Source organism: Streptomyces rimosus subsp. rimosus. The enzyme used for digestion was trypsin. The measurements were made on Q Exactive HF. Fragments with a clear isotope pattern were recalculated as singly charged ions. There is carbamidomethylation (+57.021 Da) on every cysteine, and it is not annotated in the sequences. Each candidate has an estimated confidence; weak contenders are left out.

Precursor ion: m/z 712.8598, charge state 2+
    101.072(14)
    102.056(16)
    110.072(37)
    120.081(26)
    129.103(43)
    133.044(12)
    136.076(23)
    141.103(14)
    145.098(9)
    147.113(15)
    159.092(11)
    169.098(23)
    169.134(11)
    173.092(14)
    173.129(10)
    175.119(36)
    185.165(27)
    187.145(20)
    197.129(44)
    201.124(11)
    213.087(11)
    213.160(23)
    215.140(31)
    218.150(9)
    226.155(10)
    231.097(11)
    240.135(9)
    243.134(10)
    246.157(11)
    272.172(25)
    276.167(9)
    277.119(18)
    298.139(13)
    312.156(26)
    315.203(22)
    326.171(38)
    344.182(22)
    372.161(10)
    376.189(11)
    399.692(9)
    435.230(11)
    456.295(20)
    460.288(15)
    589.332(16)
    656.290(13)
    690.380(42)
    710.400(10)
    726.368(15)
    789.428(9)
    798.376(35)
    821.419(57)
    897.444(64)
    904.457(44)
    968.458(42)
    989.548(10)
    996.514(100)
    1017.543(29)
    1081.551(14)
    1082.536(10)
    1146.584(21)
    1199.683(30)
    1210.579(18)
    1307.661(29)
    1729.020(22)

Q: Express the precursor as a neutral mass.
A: In daltons, 1423.705, from (m/z − 1.00728) × 2.

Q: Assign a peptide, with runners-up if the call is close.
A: ITELM[+15.9949]MTEALTR
How sure: high, 99%
Runners-up: none in contention

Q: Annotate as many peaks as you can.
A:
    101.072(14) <n/a>
    102.056(16) <imm. E>
    110.072(37) <n/a>
    120.081(26) <n/a>
    129.103(43) <n/a>
    133.044(12) <n/a>
    136.076(23) <n/a>
    141.103(14) <n/a>
    145.098(9) <n/a>
    147.113(15) <n/a>
    159.092(11) <n/a>
    169.098(23) <n/a>
    169.134(11) <n/a>
    173.092(14) <n/a>
    173.129(10) <n/a>
    175.119(36) <y(1)>
    185.165(27) <n/a>
    187.145(20) <a(2)>
    197.129(44) <b(2)-H2O>
    201.124(11) <n/a>
    213.087(11) <n/a>
    213.160(23) <n/a>
    215.140(31) <b(2)>
    218.150(9) <n/a>
    226.155(10) <n/a>
    231.097(11) <n/a>
    240.135(9) <n/a>
    243.134(10) <n/a>
    246.157(11) <n/a>
    272.172(25) <n/a>
    276.167(9) <y(2)>
    277.119(18) <n/a>
    298.139(13) <n/a>
    312.156(26) <n/a>
    315.203(22) <n/a>
    326.171(38) <b(3)-H2O>
    344.182(22) <b(3)>
    372.161(10) <n/a>
    376.189(11) <n/a>
    399.692(9) <n/a>
    435.230(11) <n/a>
    456.295(20) <n/a>
    460.288(15) <y(4)>
    589.332(16) <y(5)>
    656.290(13) <n/a>
    690.380(42) <y(6)>
    710.400(10) <n/a>
    726.368(15) <n/a>
    789.428(9) <n/a>
    798.376(35) <n/a>
    821.419(57) <y(7)>
    897.444(64) <n/a>
    904.457(44) <y(8)-CH4SO>
    968.458(42) <y(8)>
    989.548(10) <n/a>
    996.514(100) <n/a>
    1017.543(29) <y(9)-CH4SO>
    1081.551(14) <n/a>
    1082.536(10) <n/a>
    1146.584(21) <y(10)-CH4SO>
    1199.683(30) <n/a>
    1210.579(18) <y(10)>
    1307.661(29) <n/a>
    1729.020(22) <n/a>